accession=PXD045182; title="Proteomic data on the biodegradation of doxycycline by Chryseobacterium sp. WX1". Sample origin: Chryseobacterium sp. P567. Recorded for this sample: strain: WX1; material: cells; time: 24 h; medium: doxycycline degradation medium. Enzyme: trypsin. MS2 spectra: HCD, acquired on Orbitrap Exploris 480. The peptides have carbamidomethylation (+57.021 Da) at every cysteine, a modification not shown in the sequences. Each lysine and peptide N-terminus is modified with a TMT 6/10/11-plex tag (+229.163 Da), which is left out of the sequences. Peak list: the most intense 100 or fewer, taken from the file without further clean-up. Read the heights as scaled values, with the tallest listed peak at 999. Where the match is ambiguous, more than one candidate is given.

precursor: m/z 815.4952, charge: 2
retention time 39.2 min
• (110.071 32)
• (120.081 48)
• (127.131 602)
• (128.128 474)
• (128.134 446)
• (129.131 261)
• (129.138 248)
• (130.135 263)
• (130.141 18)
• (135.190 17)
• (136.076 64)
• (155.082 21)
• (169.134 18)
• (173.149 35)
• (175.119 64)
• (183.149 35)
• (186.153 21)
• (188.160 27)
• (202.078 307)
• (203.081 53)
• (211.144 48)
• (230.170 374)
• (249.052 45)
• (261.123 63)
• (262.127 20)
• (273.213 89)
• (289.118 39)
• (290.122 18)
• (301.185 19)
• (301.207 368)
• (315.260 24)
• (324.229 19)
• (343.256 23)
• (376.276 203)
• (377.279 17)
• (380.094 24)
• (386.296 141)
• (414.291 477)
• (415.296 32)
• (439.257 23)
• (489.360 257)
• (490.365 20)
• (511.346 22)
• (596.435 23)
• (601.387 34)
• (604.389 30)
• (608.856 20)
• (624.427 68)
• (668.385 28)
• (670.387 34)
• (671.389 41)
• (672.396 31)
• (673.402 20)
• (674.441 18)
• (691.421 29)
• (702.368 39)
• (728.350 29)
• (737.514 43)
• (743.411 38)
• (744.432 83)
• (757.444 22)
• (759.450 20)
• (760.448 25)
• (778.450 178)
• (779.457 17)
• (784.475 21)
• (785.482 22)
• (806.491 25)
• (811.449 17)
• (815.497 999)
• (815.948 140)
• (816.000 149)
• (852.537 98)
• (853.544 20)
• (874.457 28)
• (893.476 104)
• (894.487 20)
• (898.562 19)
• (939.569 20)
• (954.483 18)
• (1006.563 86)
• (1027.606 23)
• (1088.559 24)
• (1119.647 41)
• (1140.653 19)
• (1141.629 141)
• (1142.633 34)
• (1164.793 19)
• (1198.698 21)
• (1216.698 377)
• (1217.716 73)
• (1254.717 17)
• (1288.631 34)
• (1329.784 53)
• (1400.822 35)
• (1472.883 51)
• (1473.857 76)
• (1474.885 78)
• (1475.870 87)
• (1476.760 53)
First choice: ALPLLDSSDIK
Confidence: 99%
Modifications: only the fixed ones; Chemical formula: C68[13C]8H130N14[15N]2O22; Intensity explained: 76%; Bond coverage: 10 of 10; Cleavage: one end was not made by the enzyme
Fragment matches:
y1+	376.276
y2+	489.360
y3+	604.389
y4+	691.421
y5+	778.450
y6+	893.476
y7+	1006.563
y8+	1119.647
y9+	1216.698
y9++	608.856
y10+	1329.784
b1+	301.207
b2+	414.291
b3+	511.346
b4+	624.427
b5+	737.514
b6+	852.537
b7+	939.569
b9+	1141.629
b10+	1254.717
y5-H2O+	760.448
y9-H2O+	1198.698
a1+	273.213
a2+	386.296
a4+	596.435
parent-H2O++	806.491
parent++	815.497
int LP-CO	183.149
int LP	211.144
int LPL	324.229
int PLLD	439.257
intact tag	230.170
reporter	127.131
reporter	128.128
reporter	128.134
reporter	129.131
reporter	129.138
reporter	130.135
reporter	130.141
y1+ isotope	377.279
b2+ isotope	415.296
y2+ isotope	490.365
y5+ isotope	779.457
parent++ isotope	816.000
b6+ isotope	853.544
b9+ isotope	1142.633